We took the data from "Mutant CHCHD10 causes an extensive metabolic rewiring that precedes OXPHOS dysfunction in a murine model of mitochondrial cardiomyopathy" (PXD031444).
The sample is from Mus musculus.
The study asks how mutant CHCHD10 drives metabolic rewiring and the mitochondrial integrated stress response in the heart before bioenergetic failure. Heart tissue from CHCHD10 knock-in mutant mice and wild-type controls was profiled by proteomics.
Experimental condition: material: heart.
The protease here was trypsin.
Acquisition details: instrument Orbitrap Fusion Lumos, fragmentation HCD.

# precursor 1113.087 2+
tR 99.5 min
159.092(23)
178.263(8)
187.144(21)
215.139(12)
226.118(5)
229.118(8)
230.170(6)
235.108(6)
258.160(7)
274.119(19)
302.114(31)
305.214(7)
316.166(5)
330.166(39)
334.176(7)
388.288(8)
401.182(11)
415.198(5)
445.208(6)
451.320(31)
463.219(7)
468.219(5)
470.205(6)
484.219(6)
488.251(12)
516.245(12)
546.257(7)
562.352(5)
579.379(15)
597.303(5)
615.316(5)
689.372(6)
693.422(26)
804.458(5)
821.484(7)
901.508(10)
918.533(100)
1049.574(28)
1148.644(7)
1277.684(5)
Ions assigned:
159.092: imm(W)
187.144: a2
215.139: b2
226.118: internal-PQ
229.118: internal-ID
235.108: internal-SF
274.119: internal-DW-CO
302.114: internal-DW
305.214: intact tag
316.166: internal-VSF-H2O
330.166: b3
334.176: internal-VSF
401.182: internal-DWV
415.198: internal-IDW
451.320: y1
463.219: internal-SFVE
468.219: internal-PQNQ
488.251: a4
516.245: b4
562.352: y2-NH3
579.379: y2
597.303: b5-H2O
615.316: b5
693.422: y3
804.458: y4-NH3
821.484: y4
901.508: y5-NH3
918.533: y5
1049.574: y6
1148.644: y7
1277.684: y8
Putative peptide: TIDWVSFVEVMPQNQK[+304.2071]
Estimated confidence: 99%
Modified residues: a TMTpro tag on K16
Formula: C95[13C]7H158N22[15N]2O29S
Bond coverage: 12 of 15
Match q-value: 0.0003
Species: Mus musculus
Residues whose order the peaks leave open: T1-I2, S6-V8